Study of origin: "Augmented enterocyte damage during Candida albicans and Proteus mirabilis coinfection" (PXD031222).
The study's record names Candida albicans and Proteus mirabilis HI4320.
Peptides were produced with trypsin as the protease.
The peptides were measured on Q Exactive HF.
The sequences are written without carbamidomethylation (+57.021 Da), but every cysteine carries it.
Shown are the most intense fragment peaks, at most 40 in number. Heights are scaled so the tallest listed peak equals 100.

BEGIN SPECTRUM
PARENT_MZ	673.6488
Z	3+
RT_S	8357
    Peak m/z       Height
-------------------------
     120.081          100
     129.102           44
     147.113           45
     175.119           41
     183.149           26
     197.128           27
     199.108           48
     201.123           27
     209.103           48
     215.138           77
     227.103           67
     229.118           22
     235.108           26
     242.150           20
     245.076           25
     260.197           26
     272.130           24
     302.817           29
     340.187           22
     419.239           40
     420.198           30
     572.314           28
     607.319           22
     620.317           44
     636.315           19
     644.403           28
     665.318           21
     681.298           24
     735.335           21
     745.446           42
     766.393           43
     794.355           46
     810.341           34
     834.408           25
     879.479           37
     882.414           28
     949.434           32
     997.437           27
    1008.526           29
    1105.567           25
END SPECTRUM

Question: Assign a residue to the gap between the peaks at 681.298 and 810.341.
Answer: With a residue mass of 129.043, glutamate (E) matches the gap of 129.043.

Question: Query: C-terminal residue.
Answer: R (arginine).

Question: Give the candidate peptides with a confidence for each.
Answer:
  HAPIM[Oxidation]DEVLDFDTVMNR (very high, 99%)

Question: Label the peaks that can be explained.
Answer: 120.081 immonium F, 209.103 b2+, 620.317 y5+, 175.119 y1+, 419.239 b4+, 810.341 b7+, 420.198 y3+, 882.414 y7+, 997.437 y8+, 681.298 b6+, 735.335 y6+
Probable second peptide in the scan: ELPELTEEFIK (2+, m/z 674.36): 147.113 y1+, 260.197 y2+, 340.187 b3+, 766.393 y6+, 879.479 y7+, 1008.526 y8+, 1105.567 y9+